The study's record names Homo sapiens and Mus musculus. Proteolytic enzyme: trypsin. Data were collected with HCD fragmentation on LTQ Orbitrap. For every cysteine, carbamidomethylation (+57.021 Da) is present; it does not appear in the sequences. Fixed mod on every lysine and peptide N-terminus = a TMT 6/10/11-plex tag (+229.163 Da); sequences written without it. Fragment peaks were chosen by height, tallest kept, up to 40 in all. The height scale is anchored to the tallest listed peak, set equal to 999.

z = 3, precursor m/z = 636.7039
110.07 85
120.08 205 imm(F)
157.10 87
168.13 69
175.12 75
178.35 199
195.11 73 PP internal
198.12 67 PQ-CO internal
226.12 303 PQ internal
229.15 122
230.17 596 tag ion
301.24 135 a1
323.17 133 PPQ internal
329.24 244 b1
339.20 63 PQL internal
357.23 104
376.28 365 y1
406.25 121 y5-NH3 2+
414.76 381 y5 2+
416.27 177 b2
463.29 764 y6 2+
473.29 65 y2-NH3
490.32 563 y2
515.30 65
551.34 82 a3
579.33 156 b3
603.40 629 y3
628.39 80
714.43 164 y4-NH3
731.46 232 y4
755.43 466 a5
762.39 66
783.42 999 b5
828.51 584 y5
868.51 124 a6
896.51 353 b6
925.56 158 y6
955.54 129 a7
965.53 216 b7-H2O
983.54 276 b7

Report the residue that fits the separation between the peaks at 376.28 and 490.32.
The spacing of 114.04 matches asparagine (N), whose residue mass is 114.04.

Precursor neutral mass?
1907.090 Da, where the mass equals 3 times (m/z − 1.00728).

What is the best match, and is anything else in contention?
VSYGFLSPPQLNK
Probability: 0.99
Could also be: none close

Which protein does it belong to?
Ectonucleotide pyrophosphatase/phosphodiesterase family member 1 (ENPP1, P22413, Homo sapiens), residues 735 to 747.

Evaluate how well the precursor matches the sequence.
Compared with the calculated m/z (636.7047), the error amounts to -1.2 ppm.

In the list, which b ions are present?
b1, b2, b3, b5, b6 and b7.